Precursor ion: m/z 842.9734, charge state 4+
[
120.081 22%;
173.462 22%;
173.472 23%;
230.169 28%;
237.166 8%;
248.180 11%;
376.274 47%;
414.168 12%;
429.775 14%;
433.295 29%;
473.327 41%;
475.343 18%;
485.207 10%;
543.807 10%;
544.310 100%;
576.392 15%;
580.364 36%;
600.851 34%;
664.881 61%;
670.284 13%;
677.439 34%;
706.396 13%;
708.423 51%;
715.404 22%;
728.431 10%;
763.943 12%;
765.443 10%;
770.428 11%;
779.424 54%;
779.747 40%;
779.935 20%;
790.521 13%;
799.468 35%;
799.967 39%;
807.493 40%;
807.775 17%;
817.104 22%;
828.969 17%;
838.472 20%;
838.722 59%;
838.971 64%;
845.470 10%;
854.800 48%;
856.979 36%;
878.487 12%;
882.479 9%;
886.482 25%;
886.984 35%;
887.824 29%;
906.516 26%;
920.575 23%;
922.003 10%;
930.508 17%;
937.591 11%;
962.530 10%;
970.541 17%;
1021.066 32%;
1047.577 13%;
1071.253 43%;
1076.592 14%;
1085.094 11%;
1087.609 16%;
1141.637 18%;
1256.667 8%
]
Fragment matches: imm. F = 120.081; intact tag = 230.169; y1+ = 376.274; b4++ = 429.775; y2+ = 433.295; b7++ = 544.310; y3+ = 580.364; b8++ = 600.851; b9++ = 664.881; b10-H2O++ = 706.396; y4+ = 708.423; b10++ = 715.404; y10++ = 728.431; y11++ = 763.943; b11-H2O++ = 770.428; y12++ = 799.468; y12++ 13C = 799.967; y5+ = 807.493; b19+++ = 817.104; b12++ = 828.969; parent-H2O++++ = 838.472; parent-NH3++++ = 838.722; parent-NH3++++ 13C = 838.971; b20+++ = 854.800; y13++ = 856.979; b13++ = 886.482; b13++ 13C = 886.984; b21+++ = 887.824; y14++ = 906.516; y6+ = 920.575; b14++ = 922.003; b22+++ = 930.508; y15++ = 970.541; y16++ = 1021.066; y17++ = 1085.094; b7+ = 1087.609; y18++ = 1141.637
Shortlist: {"(tmt)-AK(tmt)AEGGDIQTQVDAALDH(cam)LLVQFGK(tmt)": "60%", "(tmt)-AK(tmt)AEGGDIQTQVDAALD(cam)HLLVQFGK(tmt)": "15%"}
The doubt is over which residue is modified.
Measured neutral mass: 3367.864 Da

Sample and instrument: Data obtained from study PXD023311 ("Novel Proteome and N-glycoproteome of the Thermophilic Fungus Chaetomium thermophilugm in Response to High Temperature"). Sample source (organism): Thermochaetoides thermophila. The sample: strain: CGMCC 3.17990; material: mycelium; medium: CCM medium; time: 3 days growth; temperature: 30, 50 and 55 °C mixed in one TMT set; fraction: 13. Digestion protease: trypsin. Spectra from Q Exactive Plus, fragmentation method HCD.